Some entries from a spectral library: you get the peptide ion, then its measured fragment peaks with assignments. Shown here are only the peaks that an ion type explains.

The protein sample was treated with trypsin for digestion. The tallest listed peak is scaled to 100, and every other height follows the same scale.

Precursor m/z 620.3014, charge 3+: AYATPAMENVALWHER
110.071 7 imm(H)
136.076 79 imm(Y)
141.102 10 int(PA-CO)
169.097 35 int(PA)
173.092 9 int(AT)
175.119 19 y1
207.113 100 a2
235.107 50 b2
300.137 6 int(PAM)
306.143 11 b3
441.220 28 y3
627.298 27 y4
718.345 6 y12-NH3++
726.854 46 y12++
740.382 28 y5
811.421 63 y6
910.485 9 y7
1024.529 23 y8
1153.575 19 y9
1284.619 9 y10
ID confidence: high